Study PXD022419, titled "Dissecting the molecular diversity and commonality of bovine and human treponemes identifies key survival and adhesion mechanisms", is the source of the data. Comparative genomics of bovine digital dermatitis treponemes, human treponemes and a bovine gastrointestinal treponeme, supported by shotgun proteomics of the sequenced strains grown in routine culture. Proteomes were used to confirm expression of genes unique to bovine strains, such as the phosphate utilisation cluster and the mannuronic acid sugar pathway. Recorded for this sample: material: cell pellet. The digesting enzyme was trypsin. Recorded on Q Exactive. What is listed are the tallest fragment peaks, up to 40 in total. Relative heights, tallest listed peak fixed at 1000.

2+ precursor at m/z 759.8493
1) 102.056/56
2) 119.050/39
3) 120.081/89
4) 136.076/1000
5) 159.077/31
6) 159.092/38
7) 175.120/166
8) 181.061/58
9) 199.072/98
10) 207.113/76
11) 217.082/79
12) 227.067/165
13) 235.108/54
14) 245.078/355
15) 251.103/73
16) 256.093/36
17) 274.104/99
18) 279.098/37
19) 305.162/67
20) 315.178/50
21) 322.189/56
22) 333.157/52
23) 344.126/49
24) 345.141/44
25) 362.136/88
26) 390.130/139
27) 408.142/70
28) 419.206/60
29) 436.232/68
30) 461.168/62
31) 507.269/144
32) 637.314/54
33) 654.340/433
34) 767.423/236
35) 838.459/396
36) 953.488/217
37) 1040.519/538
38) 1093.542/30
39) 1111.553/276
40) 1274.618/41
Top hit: EDYASDAIFANFR
Confidence: 0.99
Modifications: none | Molecular formula: C68H95N17O23 | From protein: S-adenosyl-l-methionine hydroxide adenosyltransferase C-terminal domain-containing protein (HMPREF9195_00383, A0AA87TH62) | Residues: 153-165
Peaks accounted for: y1 = 175.120 | y2 = 322.189 | y3 = 436.232 | y4 = 507.269 | y5 = 654.340 | y6 = 767.423 | y7 = 838.459 | y8 = 953.488 | y9 = 1040.519 | y10 = 1111.553 | y11 = 1274.618 | b2 = 245.078 | b3 = 408.142 | y2-NH3 = 305.162 | y3-NH3 = 419.206 | y5-NH3 = 637.314 | y10-H2O = 1093.542 | b2-H2O = 227.067 | b3-H2O = 390.130 | b4-H2O = 461.168 | a1 = 102.056 | a2 = 217.082 | int AS = 159.077 | int YA-CO = 207.113 | int YA = 235.108 | int DY-CO = 251.103 | int ASD-H2O = 256.093 | int ASD = 274.104 | int DY = 279.098 | int FAN = 333.157 | int ASDA = 345.141 | Imm-F = 120.081 | Imm-Y = 136.076